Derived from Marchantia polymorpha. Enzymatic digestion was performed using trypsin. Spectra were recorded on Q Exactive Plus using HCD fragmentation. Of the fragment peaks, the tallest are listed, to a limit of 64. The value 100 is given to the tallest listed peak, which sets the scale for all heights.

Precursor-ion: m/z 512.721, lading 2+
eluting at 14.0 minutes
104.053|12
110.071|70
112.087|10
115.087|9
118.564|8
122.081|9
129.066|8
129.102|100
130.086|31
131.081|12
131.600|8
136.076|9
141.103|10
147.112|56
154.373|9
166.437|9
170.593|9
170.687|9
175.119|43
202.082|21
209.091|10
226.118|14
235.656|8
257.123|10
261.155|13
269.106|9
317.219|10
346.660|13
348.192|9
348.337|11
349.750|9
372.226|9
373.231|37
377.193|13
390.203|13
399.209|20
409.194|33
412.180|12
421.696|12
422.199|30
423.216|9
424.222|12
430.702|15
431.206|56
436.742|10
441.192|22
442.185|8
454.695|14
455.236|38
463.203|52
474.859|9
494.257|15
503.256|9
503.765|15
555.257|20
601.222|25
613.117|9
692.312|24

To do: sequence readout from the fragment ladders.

The precursor at m/z 512.721, charge 2+, has a neutral mass of 1023.427 Da.

y series from the C-terminal end, starting value H2O + H+ (19.018):
y1 147.112: +128.094 = K
y2 261.155: +114.043 = N
y3 424.222: +163.067 = Y
y4 555.257: +131.035 = M
y5 692.312: +137.055 = H
From the last y ion up to MH+: 332.12 = an unresolved gap

Here is the b series, read from the N-terminus and starting from a proton (1.007):
b? 202.082: +201.075 = perhaps N + S (order unknown)
b? 601.222: +399.140 = an unresolved gap
Subtract the last b ion from the whole peptide (MH+, less water): 405.20 = an unresolved gap

Given the precursor mass, the b ion at 202.082 and the y ion at 692.312 break bonds that are 131.05 apart: M

Putting the steps together: (201.075 Da)MHMYNK. This is not a full sequence.

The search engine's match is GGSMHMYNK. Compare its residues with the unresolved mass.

201.075 = GGS (calculated 201.075)
Peptide mass: 1023.427 Da (calculated).

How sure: firm
Peak annotations: 147.112 (y1); 261.155 (y2); 424.222 (y3); 555.257 (y4); 692.312 (y5); 346.660 (y5²⁺); 412.180 (y6²⁺); 202.082 (b3); 601.222 (b6); 129.102 (y1-H2O); 130.086 (y1-NH3); 104.053 (imm. M); 110.071 (imm. H); 136.076 (imm. Y)